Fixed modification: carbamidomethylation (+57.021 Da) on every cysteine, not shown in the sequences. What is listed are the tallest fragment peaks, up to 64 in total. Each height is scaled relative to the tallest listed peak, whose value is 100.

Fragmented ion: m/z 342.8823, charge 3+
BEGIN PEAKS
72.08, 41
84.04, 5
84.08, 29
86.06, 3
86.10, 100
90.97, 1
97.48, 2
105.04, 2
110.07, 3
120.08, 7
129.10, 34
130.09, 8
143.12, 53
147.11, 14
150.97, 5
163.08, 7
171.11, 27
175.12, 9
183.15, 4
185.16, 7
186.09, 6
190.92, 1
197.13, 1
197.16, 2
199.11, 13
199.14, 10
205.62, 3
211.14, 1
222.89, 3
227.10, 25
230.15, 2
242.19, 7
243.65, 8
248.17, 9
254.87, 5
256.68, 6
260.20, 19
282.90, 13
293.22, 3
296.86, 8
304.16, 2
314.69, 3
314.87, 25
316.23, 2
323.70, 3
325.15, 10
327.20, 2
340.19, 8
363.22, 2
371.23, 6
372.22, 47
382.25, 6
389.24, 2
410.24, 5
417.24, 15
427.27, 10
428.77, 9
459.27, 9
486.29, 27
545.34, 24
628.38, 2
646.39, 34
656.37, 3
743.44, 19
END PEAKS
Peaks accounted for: 175.12: y1, 304.16: y2, 417.24: y3, 545.34: y4, 646.39: y5, 323.70: y5++, 743.44: y6, 372.22: y6++, 428.77: y7++, 171.11: b2, 628.38: y5-H2O, 314.69: y5-H2O++, 363.22: y6-H2O++, 143.12: a2, 183.15: int LP-CO, 199.11: int PT, 211.14: int LP, 230.15: int TK, 242.19: int KL, 327.20: int PTK, 371.23: int KLE, 72.08: V immonium, 84.04: E-H2O immonium, 84.08: K-NH3 immonium, 86.10: L/I immonium
Top candidate: AVLPTKLER, 99%
Chemical formula: C46H83N13O13
Theoretical neutral mass: 1025.6233 Da
Mass error: +1.7 ppm
Bond coverage: 7 of 8
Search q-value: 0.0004
Measured neutral mass: 1025.625 Da
Residues the ladder does not order: A1-V2

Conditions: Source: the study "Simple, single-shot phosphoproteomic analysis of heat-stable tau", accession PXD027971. Organisms in this study: Macaca mulatta and Rattus norvegicus. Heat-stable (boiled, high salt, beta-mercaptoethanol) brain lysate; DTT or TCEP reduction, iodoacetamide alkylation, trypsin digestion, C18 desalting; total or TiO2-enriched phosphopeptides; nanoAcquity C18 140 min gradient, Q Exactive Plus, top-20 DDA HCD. Experimental condition: material: dorsolateral prefrontal cortex; time: 19.5 years of age; age group: aged, low tau phosphorylation; extract: heat-stable fraction, total lysate (unenriched). The protease used was trypsin.